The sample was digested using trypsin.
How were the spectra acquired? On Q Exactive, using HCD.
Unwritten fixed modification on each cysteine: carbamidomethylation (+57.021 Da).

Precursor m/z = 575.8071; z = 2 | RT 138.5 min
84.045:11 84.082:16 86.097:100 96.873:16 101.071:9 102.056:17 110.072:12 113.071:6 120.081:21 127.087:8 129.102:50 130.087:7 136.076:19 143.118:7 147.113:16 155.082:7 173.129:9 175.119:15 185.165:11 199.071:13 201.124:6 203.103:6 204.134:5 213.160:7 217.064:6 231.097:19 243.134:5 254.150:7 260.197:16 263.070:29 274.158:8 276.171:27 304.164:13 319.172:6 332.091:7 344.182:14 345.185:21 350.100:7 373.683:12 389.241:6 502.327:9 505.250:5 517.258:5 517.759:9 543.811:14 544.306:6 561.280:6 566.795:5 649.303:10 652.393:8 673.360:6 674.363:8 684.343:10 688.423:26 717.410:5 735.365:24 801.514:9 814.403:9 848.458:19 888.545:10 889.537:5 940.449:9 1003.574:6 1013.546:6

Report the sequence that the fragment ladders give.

Given a precursor m/z of 575.8071 and a charge of 2+, the neutral mass equals 1149.600 Da.

Take water plus a proton (19.018) as the start and read the y series from the C-terminus:
y1 147.113: +128.095 = K
y2 260.197: +113.084 = L/I
y3 389.241: +129.044 = E
y4 502.327: +113.086 = L/I
y 688.423: +186.096 = a gap consistent with W, or S + V
y 801.514: +113.091 = L/I
y 888.545: +87.031 = S
y 1003.574: +115.029 = D
What is left from the last y ion to MH+: 147.03 = M(+15.99)

Here is the b series, read from the N-terminus and starting from a proton (1.007):
b2 263.070: +262.063 = a gap consistent with D + M(+15.99), or M + M
b3 350.100: +87.030 = S

Reading, N- to C-terminus: M(ox)DSL<gap 186.096>LELK (unresolved stretches are given as masses). Any L could be I.

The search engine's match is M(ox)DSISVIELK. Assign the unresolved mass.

SV weighs 186.100, for the gap of 186.096.
The whole peptide comes to 1149.595 Da, against 1149.600 measured.

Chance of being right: 99%
Fragment assignments: 84.05 immonium E-H2O; 84.08 immonium K-NH3; 86.10 immonium L/I; 102.06 immonium E; 129.10 y1-H2O; 130.09 y1-NH3; 147.11 y1; 199.07 b2-CH4SO; 260.20 y2; 263.07 b2; 332.09 b3-H2O; 350.10 b3; 389.24 y3; 502.33 y4; 566.80 p-H2O^2+; 688.42 y6; 801.51 y7; 888.55 y8; 1003.57 y9